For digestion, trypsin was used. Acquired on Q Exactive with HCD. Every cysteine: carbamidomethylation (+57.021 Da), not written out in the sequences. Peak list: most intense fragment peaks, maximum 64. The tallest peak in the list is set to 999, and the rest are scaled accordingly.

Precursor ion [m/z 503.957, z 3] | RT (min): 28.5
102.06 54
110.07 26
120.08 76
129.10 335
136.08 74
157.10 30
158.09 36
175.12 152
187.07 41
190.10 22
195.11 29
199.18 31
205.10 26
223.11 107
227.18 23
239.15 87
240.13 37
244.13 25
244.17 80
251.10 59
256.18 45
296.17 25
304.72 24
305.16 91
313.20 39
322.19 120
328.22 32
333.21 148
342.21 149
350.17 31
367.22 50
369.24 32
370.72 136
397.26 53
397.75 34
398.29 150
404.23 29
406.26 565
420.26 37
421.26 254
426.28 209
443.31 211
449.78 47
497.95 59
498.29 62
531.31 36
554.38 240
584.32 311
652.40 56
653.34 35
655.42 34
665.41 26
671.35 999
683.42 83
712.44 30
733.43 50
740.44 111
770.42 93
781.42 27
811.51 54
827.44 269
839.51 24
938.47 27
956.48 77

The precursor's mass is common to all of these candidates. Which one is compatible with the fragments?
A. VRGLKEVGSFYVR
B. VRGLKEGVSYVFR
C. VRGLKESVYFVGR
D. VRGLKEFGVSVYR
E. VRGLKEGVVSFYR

Final answer: B, VRGLKEGVSYVFR. Number of matched b and y ions: 13 for A, 18 for B, 9 for C, 9 for D and 15 for E.

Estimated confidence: 0.99
Peaks accounted for:
imm(E): 102.06
b2-NH3²⁺: 120.08
internal GV-CO: 129.10
imm(Y): 136.08
internal GV: 157.10
y1-NH3: 158.09
y1: 175.12
internal EG: 187.07
internal SY-CO: 223.11
b2-NH3: 239.15
internal GVS: 244.13
internal SY: 251.10
b2: 256.18
b3-NH3: 296.17
y2-NH3: 305.16
b3: 313.20
y2: 322.19
b6-H2O²⁺: 333.21
b6²⁺: 342.21
internal VSY: 350.17
b7²⁺: 370.72
a4: 398.29
y3-NH3: 404.23
b8²⁺: 420.26
y3: 421.26
b4: 426.28
p-H2O³⁺: 497.95
p-H2O³⁺ isotope: 498.29
b5: 554.38
y4: 584.32
y5-H2O: 653.34
a6: 655.42
b6-H2O: 665.41
y5: 671.35
b6: 683.42
a7: 712.44
b7: 740.44
y6: 770.42
a8: 811.51
y7: 827.44
b8: 839.51
y8-H2O: 938.47
y8: 956.48